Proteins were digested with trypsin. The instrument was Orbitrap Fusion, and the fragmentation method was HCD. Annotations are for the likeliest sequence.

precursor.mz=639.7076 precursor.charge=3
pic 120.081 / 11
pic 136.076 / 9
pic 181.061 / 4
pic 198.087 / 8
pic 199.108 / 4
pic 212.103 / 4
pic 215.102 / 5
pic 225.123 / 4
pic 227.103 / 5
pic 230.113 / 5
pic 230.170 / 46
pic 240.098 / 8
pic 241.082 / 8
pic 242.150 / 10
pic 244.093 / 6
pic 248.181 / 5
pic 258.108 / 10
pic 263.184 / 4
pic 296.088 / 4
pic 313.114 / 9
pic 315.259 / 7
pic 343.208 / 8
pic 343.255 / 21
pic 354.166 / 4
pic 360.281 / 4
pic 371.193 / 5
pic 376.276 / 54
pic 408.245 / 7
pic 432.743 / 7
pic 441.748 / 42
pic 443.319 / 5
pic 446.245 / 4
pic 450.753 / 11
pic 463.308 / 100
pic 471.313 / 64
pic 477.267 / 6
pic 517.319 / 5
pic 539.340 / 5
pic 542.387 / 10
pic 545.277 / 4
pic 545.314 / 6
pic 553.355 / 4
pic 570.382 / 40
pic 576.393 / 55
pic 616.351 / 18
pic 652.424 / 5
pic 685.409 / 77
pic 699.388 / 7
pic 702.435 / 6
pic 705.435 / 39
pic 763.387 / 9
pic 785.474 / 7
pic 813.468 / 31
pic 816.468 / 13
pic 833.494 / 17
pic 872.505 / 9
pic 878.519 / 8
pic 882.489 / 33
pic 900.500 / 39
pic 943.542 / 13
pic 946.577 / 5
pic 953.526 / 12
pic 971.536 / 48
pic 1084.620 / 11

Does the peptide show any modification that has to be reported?
Yes, the following: a TMT 6/10/11-plex tag on the N-terminus and a TMT 6/10/11-plex tag on K13.

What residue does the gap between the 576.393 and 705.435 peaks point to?
The spacing of 129.042 matches glutamate (E), whose residue mass is 129.043.

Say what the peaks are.
376.276 -> y1 +K(+229.16), 463.308 -> y2 +S, 576.393 -> y3 +L, 705.435 -> y4 +E, 833.494 -> y5 +Q, 946.577 -> y6 +L, 343.255 -> b1 +(+229.16)-L, 471.313 -> b2 +Q, 570.382 -> b3 +V, 685.409 -> b4 +D, 813.468 -> b5 +Q, 900.500 -> b6 +S, 971.536 -> b7 +A, 1084.620 -> b8 +L, 816.468 -> y5-NH3, 408.245 -> y5-H2O++, 553.355 -> b3-NH3, 882.489 -> b6-H2O, 953.526 -> b7-H2O, 315.259 -> a1, 443.319 -> a2, 542.387 -> a3, 785.474 -> a5, 872.505 -> a6, 943.542 -> a7, 215.102 -> internal-VD, 230.113 -> internal-QE-CO, 240.098 -> internal-QE-H2O, 242.150 -> internal-LQ, 244.093 -> internal-DQ, 258.108 -> internal-QE, 371.193 -> internal-LQE, 230.170 -> intact tag

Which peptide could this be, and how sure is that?
1. (+229.16)-LQVDQSALQELSK(+229.16) (99%)